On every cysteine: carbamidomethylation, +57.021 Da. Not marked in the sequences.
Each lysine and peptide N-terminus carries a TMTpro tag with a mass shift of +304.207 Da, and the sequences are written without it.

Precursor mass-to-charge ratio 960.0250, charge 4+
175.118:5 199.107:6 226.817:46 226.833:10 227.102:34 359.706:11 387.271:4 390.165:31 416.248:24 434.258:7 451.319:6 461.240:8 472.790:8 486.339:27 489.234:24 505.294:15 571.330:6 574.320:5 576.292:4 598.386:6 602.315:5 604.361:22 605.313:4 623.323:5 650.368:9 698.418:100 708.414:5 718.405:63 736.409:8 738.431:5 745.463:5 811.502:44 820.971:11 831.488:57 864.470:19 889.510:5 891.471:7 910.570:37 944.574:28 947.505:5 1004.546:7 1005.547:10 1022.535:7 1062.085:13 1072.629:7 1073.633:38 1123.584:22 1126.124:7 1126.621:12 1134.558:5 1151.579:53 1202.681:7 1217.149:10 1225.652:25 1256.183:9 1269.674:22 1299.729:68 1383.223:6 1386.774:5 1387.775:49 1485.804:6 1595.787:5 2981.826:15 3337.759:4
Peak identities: 698.418 = y6, 1299.729 = y11, 718.405 = b4, 831.488 = b5, 1387.775 = b10, 811.502 = y7, 1073.633 = y9, 910.570 = y8, 227.102 = internal EP, 390.165 = internal PEY, 944.574 = b6, 486.339 = y4, 1225.652 = y22++, 489.234 = internal PEYV, 1269.674 = b21++, 604.361 = b3, 505.294 = b2, 1062.085 = b17++, 1126.621 = b18++ isotope, 820.971 = b12++, 1005.547 = b16++, 1217.149 = y22-NH3++, 650.368 = y11++, 1202.681 = y10, 1072.629 = b7, 1126.124 = b18++, 434.258 = b1, 199.107 = internal EP-CO, 1485.804 = y13, 1383.223 = y25++, 175.118 = y1, 602.315 = internal PEYVI, 623.323 = internal PRPGQS, 387.271 = y3
Plausible peptides:
- EAVNLIQSLDPRPGQSIQTGEPEYVIPDVLVR: 99%
Modifications: only the fixed ones | Molecular formula: C164[13C]7H279N43[15N]2O54 | Theoretical neutral mass: 3836.0645 Da | Precursor error: +1.7 ppm | Explained intensity: 71% | Bond coverage: 22 of 31 | Residues whose order the peaks leave open: S8-D10, P11-R12, P13-S16, G20-E21, P27-D28, L30-V31

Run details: Cleaved with trypsin. MS used: Orbitrap Fusion Lumos.